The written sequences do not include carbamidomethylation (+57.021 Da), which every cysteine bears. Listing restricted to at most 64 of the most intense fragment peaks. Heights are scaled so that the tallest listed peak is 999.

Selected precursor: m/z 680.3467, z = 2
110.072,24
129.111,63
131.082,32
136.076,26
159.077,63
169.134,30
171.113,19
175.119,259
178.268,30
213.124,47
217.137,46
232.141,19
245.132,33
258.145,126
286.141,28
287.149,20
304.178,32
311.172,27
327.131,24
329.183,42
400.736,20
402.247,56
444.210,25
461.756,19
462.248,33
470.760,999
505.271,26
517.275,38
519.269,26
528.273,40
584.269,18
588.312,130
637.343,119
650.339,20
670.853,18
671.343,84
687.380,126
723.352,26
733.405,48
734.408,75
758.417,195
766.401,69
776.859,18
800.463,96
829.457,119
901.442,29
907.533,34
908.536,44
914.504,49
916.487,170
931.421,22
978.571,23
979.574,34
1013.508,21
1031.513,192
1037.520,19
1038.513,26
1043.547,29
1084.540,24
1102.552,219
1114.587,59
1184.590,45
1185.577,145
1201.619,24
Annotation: 175.119 y1 | 402.247 y3 | 517.275 y4 | 588.312 y5 | 687.380 y6 | 758.417 y7 | 829.457 y8 | 916.487 y9 | 1031.513 y10 | 1102.552 y11 | 1201.619 y12 | 159.077 b2 | 258.145 b3 | 329.183 b4 | 444.210 b5 | 1185.577 b13 | 1013.508 y10-H2O | 1084.540 y11-H2O | 1184.590 y12-NH3 | 311.172 b4-H2O | 584.269 b7-H2O | 131.082 a2 | 671.343 precursor-H2O^2+ | 171.113 AV internal | 286.141 VAD internal
Sequences that fit:
- SAVADSAAVADQVR, probability 99%
Taxon: Rhizobium etli; Precursor neutral mass: 1358.679 Da; Order taken from the database: S1-A2, Q12-V13

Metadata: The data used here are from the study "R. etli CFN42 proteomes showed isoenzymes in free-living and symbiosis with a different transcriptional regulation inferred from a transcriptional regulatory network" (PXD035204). In terms of species, the sample is from Rhizobium etli CFN 42. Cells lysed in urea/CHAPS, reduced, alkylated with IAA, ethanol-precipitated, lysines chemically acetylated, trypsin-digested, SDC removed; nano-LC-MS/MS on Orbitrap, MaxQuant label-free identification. Experimental condition: strain: CFN42; material: free-living cells; setting: free-living culture; time: 6 h growth; medium: minimal medium with ammonium chloride and succinate. Digestion enzyme: trypsin. Fragment spectra were generated by HCD and measured on LTQ.